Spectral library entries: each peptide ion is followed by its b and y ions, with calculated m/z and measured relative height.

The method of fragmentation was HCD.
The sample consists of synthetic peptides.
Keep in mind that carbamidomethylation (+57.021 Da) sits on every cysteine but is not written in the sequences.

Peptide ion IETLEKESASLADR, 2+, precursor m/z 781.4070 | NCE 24
344.182   33 = b3
660.344   100 = y12^2+
719.368   67 = y7
848.411   67 = y8
976.506   67 = y9

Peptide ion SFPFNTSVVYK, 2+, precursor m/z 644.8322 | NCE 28
147.113   1 = y1
235.108   6 = b2
310.176   3 = y2
409.245   1 = y3
527.782   100 = y9^2+
595.345   2 = y5
601.316   2 = y10^2+
696.393   3 = y6
810.436   13 = y7
957.504   8 = y8
1054.557   21 = y9

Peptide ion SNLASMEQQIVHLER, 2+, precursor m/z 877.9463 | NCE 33
175.119   20 = y1
202.082   100 = b2
304.162   15 = y2
315.166   69 = b3
386.203   15 = b4
417.246   25 = y3
473.235   8 = b5
554.305   68 = y4
576.312   2 = y9^2+
641.832   5 = y10^2+
653.373   44 = y5
685.348   13 = y11^2+
720.867   13 = y12^2+
733.319   6 = b7
766.457   24 = y6
777.409   10 = y13^2+
834.430   2 = y14^2+
861.377   3 = b8
894.516   27 = y7
989.436   6 = b9
1022.574   34 = y8
1102.520   3 = b10
1151.617   43 = y9
1201.588   2 = b11
1282.657   30 = y10
1338.647   3 = b12
1369.689   64 = y11
1440.726   30 = y12
1451.731   2 = b13
1553.810   4 = y13
1580.774   2 = b14

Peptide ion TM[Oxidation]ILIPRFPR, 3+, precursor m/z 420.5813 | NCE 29
175.119   2 = y1
249.090   9 = b2
272.172   1 = y2
336.701   11 = y5^2+
362.174   2 = b3
393.243   18 = y6^2+
419.240   2 = y3
449.785   36 = y7^2+
506.327   100 = y8^2+
579.844   10 = y9^2+
672.394   5 = y5